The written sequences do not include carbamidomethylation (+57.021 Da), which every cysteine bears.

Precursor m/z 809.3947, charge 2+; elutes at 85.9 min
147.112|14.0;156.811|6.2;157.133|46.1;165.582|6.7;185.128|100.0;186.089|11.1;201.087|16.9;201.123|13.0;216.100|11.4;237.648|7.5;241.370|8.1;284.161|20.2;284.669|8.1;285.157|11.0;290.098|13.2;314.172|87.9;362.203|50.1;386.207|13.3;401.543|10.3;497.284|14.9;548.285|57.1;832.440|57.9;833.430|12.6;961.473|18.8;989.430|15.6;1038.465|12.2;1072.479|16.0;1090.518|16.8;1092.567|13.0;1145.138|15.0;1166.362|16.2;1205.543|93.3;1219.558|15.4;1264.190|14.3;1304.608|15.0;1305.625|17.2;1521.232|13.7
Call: IAEVDEEGQVWSQK
Confidence: near certain
Modifications: none
Chemical formula: C70H108N18O26
Error: +4.1 ppm
Bond coverage: 9 of 13
Organism: Bdellovibrio bacteriovorus
Observed mass: 1616.775 Da
Order taken from the database: I1-A2, G8-V10, S12-Q13
Annotation: 147.112 -> y1, 362.203 -> y3, 548.285 -> y4, 832.440 -> y7, 961.473 -> y8, 1090.518 -> y9, 1205.543 -> y10, 1304.608 -> y11, 185.128 -> b2, 314.172 -> b3, 157.133 -> a2, 186.089 -> GQ internal, 201.087 -> AE internal, 216.100 -> SQ internal, 285.157 -> GQV internal

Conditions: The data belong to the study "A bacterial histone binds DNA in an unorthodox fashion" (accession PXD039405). Proteolysis: trypsin. Fragmentation was carried out by HCD.